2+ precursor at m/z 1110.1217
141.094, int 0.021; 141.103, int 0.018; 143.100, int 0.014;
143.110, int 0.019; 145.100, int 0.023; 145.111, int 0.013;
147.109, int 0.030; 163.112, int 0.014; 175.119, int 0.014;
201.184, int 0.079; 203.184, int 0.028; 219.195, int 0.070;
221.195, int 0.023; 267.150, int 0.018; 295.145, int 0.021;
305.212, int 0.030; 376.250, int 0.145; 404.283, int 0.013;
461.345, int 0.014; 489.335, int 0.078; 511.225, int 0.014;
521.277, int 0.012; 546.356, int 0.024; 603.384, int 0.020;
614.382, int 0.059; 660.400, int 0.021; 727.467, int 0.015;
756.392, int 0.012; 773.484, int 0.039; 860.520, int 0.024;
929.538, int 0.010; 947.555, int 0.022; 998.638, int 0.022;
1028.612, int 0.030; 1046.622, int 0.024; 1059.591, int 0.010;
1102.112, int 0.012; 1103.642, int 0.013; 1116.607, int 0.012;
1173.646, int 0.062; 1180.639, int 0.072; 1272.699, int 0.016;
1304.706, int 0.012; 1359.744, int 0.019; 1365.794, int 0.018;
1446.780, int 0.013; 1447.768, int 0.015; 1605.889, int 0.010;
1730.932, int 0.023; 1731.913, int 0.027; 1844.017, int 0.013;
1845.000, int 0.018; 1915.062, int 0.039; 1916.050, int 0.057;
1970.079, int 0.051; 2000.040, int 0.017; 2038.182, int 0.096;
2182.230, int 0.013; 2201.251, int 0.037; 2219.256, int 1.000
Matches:
1) (itraq8)-AIGGGLSSVGGGSSTIK(itraq8)Y [0.99]
Modifications: an iTRAQ 8-plex tag on the N-terminus and an iTRAQ 8-plex tag on K17; Chemical formula: C83[13C]14H163N25[15N]2O31; Mass error: -5.9 ppm; Bond coverage: 15 of 17; Observed mass: 2218.229 Da; Residues whose order the peaks leave open: G12-S13, S14-T15
Fragment assignments: intact tag = 305.212, b1 = 376.250, a2 = 461.345, b2 = 489.335, b3 = 546.356, b4 = 603.384, y2 = 614.382, b5 = 660.400, y3 = 727.467, b6 = 773.484, b7 = 860.520, b8-H2O = 929.538, b8 = 947.555, b9-H2O = 1028.612, b9 = 1046.622, y7 = 1059.591, b10 = 1103.642, y8 = 1116.607, y9 = 1173.646, y10 = 1272.699, b13 = 1304.706, y11 = 1359.744, y12 = 1446.780, y12 M+1 = 1447.768, b16 = 1605.889, y16 = 1730.932, y16 M+1 = 1731.913, y17 = 1844.017, y17 M+1 = 1845.000, b17 = 2038.182, parent = 2219.256

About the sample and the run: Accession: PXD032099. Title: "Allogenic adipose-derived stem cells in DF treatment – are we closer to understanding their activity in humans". Source species: Homo sapiens. The sample: material: wound scraping; clinical group: neuropathic diabetic foot ulcer. The proteins underwent trypsin digestion. Mass spectrometer used: Q Exactive. Fragment m/z values are singly charged equivalents where a charge could be assigned, and as recorded otherwise.